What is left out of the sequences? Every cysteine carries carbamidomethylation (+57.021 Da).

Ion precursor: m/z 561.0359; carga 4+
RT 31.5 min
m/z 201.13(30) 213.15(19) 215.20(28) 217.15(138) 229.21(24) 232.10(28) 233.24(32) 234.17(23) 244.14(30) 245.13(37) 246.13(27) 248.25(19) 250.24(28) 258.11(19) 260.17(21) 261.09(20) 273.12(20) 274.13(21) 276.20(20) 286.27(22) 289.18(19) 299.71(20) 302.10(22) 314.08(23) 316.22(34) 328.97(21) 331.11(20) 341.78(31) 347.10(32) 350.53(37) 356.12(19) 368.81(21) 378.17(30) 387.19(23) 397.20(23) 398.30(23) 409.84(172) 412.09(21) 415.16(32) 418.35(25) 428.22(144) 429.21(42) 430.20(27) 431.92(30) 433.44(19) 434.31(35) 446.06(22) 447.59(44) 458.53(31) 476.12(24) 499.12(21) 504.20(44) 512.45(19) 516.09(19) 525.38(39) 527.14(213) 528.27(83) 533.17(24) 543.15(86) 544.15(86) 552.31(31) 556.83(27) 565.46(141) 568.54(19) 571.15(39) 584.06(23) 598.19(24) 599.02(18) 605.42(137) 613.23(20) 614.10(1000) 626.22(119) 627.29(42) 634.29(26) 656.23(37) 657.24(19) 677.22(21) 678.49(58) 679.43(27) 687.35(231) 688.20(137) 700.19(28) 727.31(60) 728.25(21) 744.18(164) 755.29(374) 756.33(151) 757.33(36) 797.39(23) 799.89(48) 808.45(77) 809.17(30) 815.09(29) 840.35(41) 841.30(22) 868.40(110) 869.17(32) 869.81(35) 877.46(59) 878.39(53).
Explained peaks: 274.13 = y2 +VR; 571.15 = y4 +HC; 700.19 = y5 +E; 565.46 = y9++; 614.10 = y10++ +P; 687.35 = y11++ +F; 744.18 = y12++ +I; 428.22 = b4; 527.14 = b5 +V; 626.22 = b6 +V; 755.29 = b7 +E; 868.40 = b8 +I; 605.42 = y15+++ or y10-NH3++; 429.21 = b4 isotope; 528.27 = b5 isotope; 627.29 = b6 isotope; 756.33 = b7 isotope
Putative IDs:
- VRGDVVEIFPASRDEHCVR | 0.99
Mods: only the fixed ones
Theoretical neutral mass: 2240.1120 Da
Precursor mass error: +1.1 ppm
Intensity explained: 51%
Protein: UvrABC system protein B (uvrB, P37954)

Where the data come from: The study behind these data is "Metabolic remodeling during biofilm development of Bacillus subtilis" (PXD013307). organism=Bacillus subtilis subsp. subtilis NCIB 3610 = ATCC 6051 = DSM 10. Sample details: strain: NCIB 3610; material: pellicle biofilm cells; time: 28 h. Proteolysis was carried out with trypsin. The data were collected using HCD fragmentation. Fragment m/z values are accurate only to about 0.5.